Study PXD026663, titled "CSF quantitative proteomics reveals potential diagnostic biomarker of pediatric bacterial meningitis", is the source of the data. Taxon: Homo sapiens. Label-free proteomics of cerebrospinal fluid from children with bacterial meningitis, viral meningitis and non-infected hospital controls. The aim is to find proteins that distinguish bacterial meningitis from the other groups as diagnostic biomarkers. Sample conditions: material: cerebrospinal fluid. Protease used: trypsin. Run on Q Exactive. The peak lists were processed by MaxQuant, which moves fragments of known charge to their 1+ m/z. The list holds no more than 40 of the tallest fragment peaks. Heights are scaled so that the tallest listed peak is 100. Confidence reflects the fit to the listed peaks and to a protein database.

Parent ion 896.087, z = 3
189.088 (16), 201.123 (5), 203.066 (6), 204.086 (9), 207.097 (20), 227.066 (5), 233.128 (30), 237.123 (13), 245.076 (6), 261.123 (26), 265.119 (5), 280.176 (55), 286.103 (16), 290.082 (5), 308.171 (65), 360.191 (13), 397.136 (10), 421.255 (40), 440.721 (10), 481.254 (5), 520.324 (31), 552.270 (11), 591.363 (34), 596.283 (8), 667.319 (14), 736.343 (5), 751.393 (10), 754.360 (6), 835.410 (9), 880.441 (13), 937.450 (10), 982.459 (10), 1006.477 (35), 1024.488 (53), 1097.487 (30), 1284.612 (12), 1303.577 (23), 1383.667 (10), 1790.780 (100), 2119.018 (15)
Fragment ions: y2 +ST = 207.097, y12 = 1303.577, b2 +[+57.0215]-HI = 308.171, b3 +I = 421.255, b4 +V = 520.324, b5 +A = 591.363, b6 +C[+57.0215] = 751.393, b7 +E = 880.441, b7++ = 440.721, b8 +G = 937.450, b9 +S = 1024.488, b11 +PY = 1284.612, b12 +V = 1383.667, y2-H2O = 189.088, b9-H2O = 1006.477, b10-H2O++ = 552.270, b19-H2O = 2119.018, a2 = 280.176, internal-DS = 203.066, internal-ED-H2O = 227.066, internal-PY-CO = 233.128, internal-ED = 245.076, internal-PY = 261.123, internal-C[+57.0215]E = 290.082, internal-PYV = 360.191, internal-PVHF = 481.254, internal-PVHFD = 596.283, internal-PVHFDA = 667.319
First choice: [+57.0215]-HIIVAC[+57.0215]EGSPYVPVHFDASVEDST - doubtful / H[+57.0215]IIVAC[+57.0215]EGSPYVPVHFDASVEDST - doubtful
The fragments leave the site open.
Observed mass: 2685.239 Da